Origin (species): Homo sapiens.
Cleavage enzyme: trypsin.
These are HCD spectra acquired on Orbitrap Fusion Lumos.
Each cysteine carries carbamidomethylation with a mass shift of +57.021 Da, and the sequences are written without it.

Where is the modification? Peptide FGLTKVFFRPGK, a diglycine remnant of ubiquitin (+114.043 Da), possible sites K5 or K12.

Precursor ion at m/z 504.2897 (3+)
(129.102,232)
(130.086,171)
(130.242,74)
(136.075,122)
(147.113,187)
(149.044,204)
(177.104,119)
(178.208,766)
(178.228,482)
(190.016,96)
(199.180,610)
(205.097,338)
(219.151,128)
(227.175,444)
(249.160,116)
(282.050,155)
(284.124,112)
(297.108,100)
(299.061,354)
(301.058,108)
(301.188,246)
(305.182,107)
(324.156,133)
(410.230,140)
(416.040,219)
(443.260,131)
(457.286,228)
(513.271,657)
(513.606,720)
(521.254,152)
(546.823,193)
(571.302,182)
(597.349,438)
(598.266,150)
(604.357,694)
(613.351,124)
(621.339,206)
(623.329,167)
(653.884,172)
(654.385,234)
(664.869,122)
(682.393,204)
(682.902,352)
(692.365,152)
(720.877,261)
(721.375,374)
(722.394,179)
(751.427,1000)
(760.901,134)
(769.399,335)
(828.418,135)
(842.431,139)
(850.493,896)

Answer: K5 (FGLTK(gg)VFFRPGK). Compatible with y5 at 604.357, y6 at 751.427 and y7 at 850.493: K5. Not compatible: K12.

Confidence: almost certain, 99%
Interpreted peaks:
129.102: y1-H2O
130.086: y1-NH3
147.113: y1
177.104: a2
205.097: b2
301.188: y3
443.260: internal-TK(gg)V
457.286: y4
546.823: y8^2
597.349: y9^2
604.357: y5
653.884: y10^2
654.385: y10^2 M+1
682.393: y11^2
751.427: y6
850.493: y7